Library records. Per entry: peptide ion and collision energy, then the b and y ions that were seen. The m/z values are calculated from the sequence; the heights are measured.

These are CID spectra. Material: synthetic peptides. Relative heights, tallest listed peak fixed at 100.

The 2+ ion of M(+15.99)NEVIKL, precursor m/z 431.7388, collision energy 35
m/z 260.197 (100) y2
m/z 603.281 (87) b5
m/z 373.281 (66) y3
m/z 490.197 (46) b4
m/z 391.128 (38) b3
m/z 472.349 (34) y4
m/z 601.392 (23) y5
m/z 731.376 (23) b6
m/z 262.086 (19) b2
m/z 366.191 (14) b6^2+
m/z 132.102 (11) y1
m/z 301.200 (10) y5^2+
m/z 715.435 (8) y6
m/z 358.221 (3) y6^2+

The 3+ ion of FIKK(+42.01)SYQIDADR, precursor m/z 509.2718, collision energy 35
m/z 476.210 (100) y4
m/z 589.294 (98) y5
m/z 633.328 (96) y10^2+
m/z 469.261 (66) b7^2+
m/z 717.353 (30) y6
m/z 583.316 (20) b9^2+
m/z 525.803 (19) b8^2+
m/z 361.183 (17) y3
m/z 646.392 (17) b5
m/z 261.160 (16) b2
m/z 405.231 (15) b6^2+
m/z 937.514 (15) b7
m/z 809.456 (14) b6
m/z 676.348 (10) b11^2+
m/z 359.180 (9) y6^2+
m/z 440.712 (9) y7^2+
m/z 689.870 (8) y11^2+
m/z 295.151 (7) y5^2+
m/z 175.119 (6) y1
m/z 569.280 (5) y9^2+
m/z 290.146 (4) y2
m/z 559.360 (4) b4
m/z 484.228 (3) y8^2+
m/z 389.255 (2) b3
m/z 618.835 (2) b10^2+
m/z 880.416 (1) y7

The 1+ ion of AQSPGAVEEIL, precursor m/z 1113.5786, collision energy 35
m/z 982.484 (100) b10
m/z 827.451 (72) y8
m/z 914.483 (39) y9
m/z 869.400 (20) b9
m/z 611.315 (9) b7
m/z 740.357 (6) b8

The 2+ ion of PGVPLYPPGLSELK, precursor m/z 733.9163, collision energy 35
m/z 840.483 (100) y8
m/z 1213.683 (61) y11
m/z 607.345 (54) y11^2+
m/z 627.350 (53) b6
m/z 1003.546 (21) y9
m/z 724.403 (15) b7
m/z 254.150 (8) b3
m/z 656.879 (7) y12^2+
m/z 464.287 (4) b5
m/z 1116.630 (4) y10
m/z 1207.636 (4) b12
m/z 502.277 (3) y9^2+
m/z 743.430 (3) y7
m/z 476.271 (2) y4
m/z 646.377 (2) y6
m/z 685.390 (2) y13^2+
m/z 1320.720 (2) b13
m/z 260.197 (1) y2
m/z 351.203 (1) b4
m/z 991.561 (1) b10

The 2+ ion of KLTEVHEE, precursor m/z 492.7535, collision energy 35
m/z 743.321 (100) y6
m/z 419.227 (88) b7^2+
m/z 856.405 (85) y7
m/z 708.404 (70) b6
m/z 414.162 (36) y3
m/z 513.230 (33) y4
m/z 354.706 (27) b6^2+
m/z 428.706 (27) y7^2+
m/z 472.277 (21) b4
m/z 242.186 (15) b2
m/z 571.345 (15) b5
m/z 277.103 (12) y2
m/z 642.273 (12) y5
m/z 236.642 (6) b4^2+
m/z 837.446 (3) b7

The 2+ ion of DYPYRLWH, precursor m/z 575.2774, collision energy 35
m/z 436.232 (100) y6^2+
m/z 517.764 (83) y7^2+
m/z 871.457 (23) y6
m/z 994.478 (17) b7
m/z 808.399 (5) b6
m/z 774.405 (4) y5
m/z 279.098 (3) b2
m/z 342.156 (3) y2
m/z 455.240 (2) y3
m/z 539.214 (2) b4
m/z 611.341 (2) y4
m/z 695.315 (2) b5

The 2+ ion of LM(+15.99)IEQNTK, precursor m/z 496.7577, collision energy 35
m/z 732.389 (100) y6
m/z 261.127 (36) b2
m/z 619.305 (30) y5
m/z 440.216 (22) y7^2+
m/z 490.262 (15) y4
m/z 374.211 (13) b3
m/z 846.403 (8) b7
m/z 362.203 (5) y3
m/z 879.424 (4) y7
m/z 248.160 (3) y2
m/z 631.312 (3) b5
m/z 745.355 (3) b6
m/z 147.113 (2) y1
m/z 366.698 (2) y6^2+
m/z 503.253 (1) b4

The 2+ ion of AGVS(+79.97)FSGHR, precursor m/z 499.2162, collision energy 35
m/z 385.653 (100) y6^2+
m/z 456.231 (68) y4
m/z 603.300 (48) y5
m/z 463.698 (34) y8^2+
m/z 369.199 (32) y3
m/z 770.298 (24) y6
m/z 175.119 (14) y1
m/z 435.187 (13) y7^2+
m/z 228.134 (10) b3
m/z 312.178 (8) y2
m/z 823.313 (8) b8
m/z 395.133 (7) b4
m/z 629.233 (3) b6
m/z 869.367 (3) y7
m/z 302.154 (2) y5^2+
m/z 412.160 (1) b8^2+

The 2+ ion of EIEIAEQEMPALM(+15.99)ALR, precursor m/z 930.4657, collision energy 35
m/z 787.449 (100) y7
m/z 1073.482 (49) b9
m/z 918.490 (30) y8
m/z 1047.533 (22) y9
m/z 1175.591 (18) y10
m/z 1304.634 (15) y11
m/z 1375.671 (15) y12
m/z 942.441 (11) b8
m/z 506.276 (9) y4
m/z 1354.656 (9) b12
m/z 813.399 (8) b7
m/z 685.340 (7) b6
m/z 619.360 (6) y5
m/z 556.298 (5) b5
m/z 1501.691 (5) b13
m/z 1685.812 (5) b15
m/z 359.240 (4) y3
m/z 809.402 (4) y14^2+
m/z 1241.572 (4) b11
m/z 485.261 (3) b4
m/z 744.881 (3) y13^2+
m/z 1488.755 (3) y13
m/z 372.177 (2) b3
m/z 690.397 (2) y6
m/z 1572.728 (2) b14

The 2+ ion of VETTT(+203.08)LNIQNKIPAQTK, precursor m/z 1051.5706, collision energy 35
m/z 544.309 (100) y5
m/z 1558.832 (36) b12
m/z 836.467 (27) y13^2+
m/z 937.515 (15) y15^2+
m/z 1002.036 (15) y16^2+
m/z 1027.589 (15) y9
m/z 1254.716 (15) y11
m/z 657.393 (12) y6
m/z 785.488 (9) y7
m/z 1140.674 (8) y10
m/z 927.994 (7) b15^2+
m/z 735.341 (6) b5
m/z 848.425 (6) b6
m/z 899.531 (6) y8
m/z 627.862 (4) y11^2+
m/z 1367.801 (4) y12
m/z 447.256 (3) y4
m/z 684.404 (3) y12^2+
m/z 779.920 (3) b12^2+
m/z 962.468 (3) b7
m/z 376.219 (2) y3
m/z 1726.922 (2) b14
m/z 1854.981 (2) b15
m/z 570.840 (1) y10^2+
m/z 723.378 (1) b11^2+
m/z 828.446 (1) b13^2+